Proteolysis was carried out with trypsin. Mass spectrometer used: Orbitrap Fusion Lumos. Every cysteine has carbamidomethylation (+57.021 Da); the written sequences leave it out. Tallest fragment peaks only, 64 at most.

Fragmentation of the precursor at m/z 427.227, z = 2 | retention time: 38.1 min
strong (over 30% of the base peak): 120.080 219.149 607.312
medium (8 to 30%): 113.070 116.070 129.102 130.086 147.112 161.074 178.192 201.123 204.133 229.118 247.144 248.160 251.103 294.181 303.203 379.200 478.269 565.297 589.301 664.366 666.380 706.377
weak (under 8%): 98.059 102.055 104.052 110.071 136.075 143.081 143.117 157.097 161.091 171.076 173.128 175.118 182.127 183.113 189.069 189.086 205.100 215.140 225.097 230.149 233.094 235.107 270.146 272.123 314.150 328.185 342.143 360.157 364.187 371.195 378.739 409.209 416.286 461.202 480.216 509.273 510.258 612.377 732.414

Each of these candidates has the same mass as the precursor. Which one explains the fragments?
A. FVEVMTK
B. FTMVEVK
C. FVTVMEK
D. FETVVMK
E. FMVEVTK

Candidate A. Matches among the b and y ions: 7 for A, 2 for B, 4 for C, 2 for D and 3 for E.

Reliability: high, 99%
Annotation:
120.080	immonium F
219.149	a2
607.312	y5
248.160	y2
379.200	y3
129.102	y1-H2O
147.112	y1
706.377	y6
589.301	y5-H2O
478.269	y4
229.118	internal VE
201.123	internal VE-CO
130.086	y1-NH3
247.144	b2
328.185	internal VEV
230.149	y2-H2O
104.052	immonium M
233.094	internal MT
461.202	internal EVMT
360.157	internal EVM
102.055	immonium E
205.100	internal MT-CO